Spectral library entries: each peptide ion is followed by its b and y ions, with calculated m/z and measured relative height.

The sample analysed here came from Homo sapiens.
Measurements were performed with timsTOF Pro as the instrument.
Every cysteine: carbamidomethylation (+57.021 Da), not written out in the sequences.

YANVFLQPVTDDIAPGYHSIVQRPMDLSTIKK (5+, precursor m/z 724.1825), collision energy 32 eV
* pico m/z 275.208, int. 385 <y2>
* pico m/z 349.151, int. 575 <b3>
* pico m/z 388.292, int. 624 <y3>
* pico m/z 448.219, int. 687 <b4>
* pico m/z 489.340, int. 278 <y4>
* pico m/z 576.372, int. 195 <y5>
* pico m/z 595.287, int. 726 <b5>
* pico m/z 689.456, int. 799 <y6>
* pico m/z 708.372, int. 244 <b6>
* pico m/z 708.406, int. 414 <y12++>
* pico m/z 764.948, int. 249 <y13++>
* pico m/z 808.464, int. 390 <y14++>
* pico m/z 836.430, int. 327 <b7>
* pico m/z 876.993, int. 366 <y15++>
* pico m/z 933.483, int. 258 <b8>
* pico m/z 987.035, int. 429 <y17++>
* pico m/z 1001.489, int. 214 <b18++>
* pico m/z 1032.551, int. 151 <b9>
* pico m/z 1032.576, int. 190 <y9>
* pico m/z 1035.562, int. 999 <y18++>
* pico m/z 1071.080, int. 546 <y19++>
* pico m/z 1127.622, int. 132 <y20++>
* pico m/z 1188.677, int. 112 <y10>
* pico m/z 1293.173, int. 283 <y23++>

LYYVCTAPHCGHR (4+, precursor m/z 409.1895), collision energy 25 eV
* pico m/z 277.155, int. 353 <b2>
* pico m/z 312.178, int. 253 <y2>
* pico m/z 333.648, int. 652 <y5++>
* pico m/z 369.199, int. 711 <y3>
* pico m/z 382.174, int. 532 <y6++>
* pico m/z 417.693, int. 323 <y7++>
* pico m/z 440.218, int. 97 <b3>
* pico m/z 468.217, int. 426 <y8++>
* pico m/z 529.230, int. 999 <y4>
* pico m/z 539.286, int. 170 <b4>
* pico m/z 548.232, int. 452 <y9++>
* pico m/z 597.766, int. 176 <y10++>
* pico m/z 666.289, int. 426 <y5>
* pico m/z 730.316, int. 120 <b12++>
* pico m/z 763.342, int. 500 <y6>
* pico m/z 834.379, int. 241 <y7>
* pico m/z 935.426, int. 273 <y8>
* pico m/z 1095.457, int. 223 <y9>

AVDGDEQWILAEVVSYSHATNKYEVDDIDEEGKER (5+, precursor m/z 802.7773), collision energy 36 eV
* pico m/z 343.161, int. 291 <b4>
* pico m/z 431.699, int. 409 <y7++>
* pico m/z 432.257, int. 213 <y3>
* pico m/z 458.188, int. 350 <b5>
* pico m/z 489.278, int. 381 <y4>
* pico m/z 545.754, int. 418 <y9++>
* pico m/z 587.231, int. 186 <b6>
* pico m/z 618.321, int. 318 <y5>
* pico m/z 715.289, int. 940 <b7>
* pico m/z 717.323, int. 799 <y12++>
* pico m/z 747.363, int. 586 <y6>
* pico m/z 862.390, int. 295 <y7>
* pico m/z 901.369, int. 354 <b8>
* pico m/z 1000.473, int. 804 <b18++>
* pico m/z 1014.453, int. 254 <b9>
* pico m/z 1074.496, int. 300 <y18++>
* pico m/z 1090.501, int. 259 <y9>
* pico m/z 1118.012, int. 268 <y19++>
* pico m/z 1127.537, int. 232 <b10>
* pico m/z 1199.543, int. 291 <y20++>
* pico m/z 1205.528, int. 141 <y10>
* pico m/z 1207.585, int. 45 <b22++>
* pico m/z 1243.059, int. 999 <y21++>
* pico m/z 1292.594, int. 123 <y22++>
* pico m/z 1327.616, int. 223 <b12>
* pico m/z 1433.639, int. 227 <y12>

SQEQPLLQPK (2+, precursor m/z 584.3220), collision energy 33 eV
* pico m/z 244.166, int. 265 <y2>
* pico m/z 345.140, int. 247 <b3>
* pico m/z 372.224, int. 464 <y3>
* pico m/z 473.199, int. 134 <b4>
* pico m/z 485.308, int. 181 <y4>
* pico m/z 598.392, int. 119 <y5>
* pico m/z 695.445, int. 999 <y6>
* pico m/z 823.504, int. 199 <y7>
* pico m/z 952.546, int. 223 <y8>
* pico m/z 1080.605, int. 175 <y9>

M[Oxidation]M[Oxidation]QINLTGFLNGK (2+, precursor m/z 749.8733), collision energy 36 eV
* pico m/z 295.078, int. 544 <b2>
* pico m/z 318.177, int. 999 <y3>
* pico m/z 423.137, int. 512 <b3>
* pico m/z 431.261, int. 828 <y4>
* pico m/z 536.221, int. 422 <b4>
* pico m/z 578.330, int. 398 <y5>
* pico m/z 635.351, int. 536 <y6>
* pico m/z 650.264, int. 73 <b5>
* pico m/z 736.399, int. 552 <y7>
* pico m/z 763.348, int. 260 <b6>
* pico m/z 849.483, int. 187 <y8>
* pico m/z 963.526, int. 641 <y9>
* pico m/z 1068.485, int. 674 <b9>
* pico m/z 1076.610, int. 268 <y10>

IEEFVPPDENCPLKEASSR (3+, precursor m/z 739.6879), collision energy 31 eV
* pico m/z 243.134, int. 253 <b2>
* pico m/z 372.177, int. 424 <b3>
* pico m/z 420.220, int. 177 <y4>
* pico m/z 519.245, int. 323 <b4>
* pico m/z 524.266, int. 264 <y9++>
* pico m/z 549.263, int. 348 <y5>
* pico m/z 618.313, int. 359 <b5>
* pico m/z 677.358, int. 247 <y6>
* pico m/z 715.366, int. 191 <b6>
* pico m/z 751.849, int. 376 <y13++>
* pico m/z 790.442, int. 225 <y7>
* pico m/z 800.375, int. 999 <y14++>
* pico m/z 849.909, int. 272 <y15++>
* pico m/z 887.495, int. 121 <y8>
* pico m/z 923.444, int. 250 <y16++>
* pico m/z 987.965, int. 157 <y17++>
* pico m/z 1047.525, int. 59 <y9>
* pico m/z 1052.486, int. 157 <y18++>
* pico m/z 1161.568, int. 62 <y10>

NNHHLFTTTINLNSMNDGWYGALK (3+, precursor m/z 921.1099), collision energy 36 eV
* pico m/z 366.152, int. 940 <b3>
* pico m/z 388.255, int. 613 <y4>
* pico m/z 503.211, int. 613 <b4>
* pico m/z 533.757, int. 798 <b9++>
* pico m/z 551.319, int. 193 <y5>
* pico m/z 590.299, int. 722 <b10++>
* pico m/z 616.295, int. 663 <b5>
* pico m/z 647.320, int. 756 <b11++>
* pico m/z 703.862, int. 806 <b12++>
* pico m/z 737.398, int. 999 <y6>
* pico m/z 760.884, int. 646 <b13++>
* pico m/z 791.870, int. 428 <y14++>
* pico m/z 794.420, int. 588 <y7>
* pico m/z 804.400, int. 630 <b14++>
* pico m/z 848.412, int. 806 <y15++>
* pico m/z 864.411, int. 520 <b7>
* pico m/z 909.446, int. 395 <y8>
* pico m/z 926.942, int. 504 <b16++>
* pico m/z 965.459, int. 378 <b8>
* pico m/z 1023.489, int. 705 <y9>
* pico m/z 1066.506, int. 386 <b9>
* pico m/z 1154.530, int. 437 <y10>
* pico m/z 1179.591, int. 344 <b10>
* pico m/z 1241.562, int. 369 <y11>
* pico m/z 1355.605, int. 411 <y12>

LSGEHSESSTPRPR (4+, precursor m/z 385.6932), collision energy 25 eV
* pico m/z 258.145, int. 116 <b3>
* pico m/z 272.172, int. 999 <y2>
* pico m/z 400.722, int. 569 <y7++>
* pico m/z 508.760, int. 685 <y9++>
* pico m/z 525.326, int. 441 <y4>
* pico m/z 713.405, int. 743 <y6>
* pico m/z 800.437, int. 976 <y7>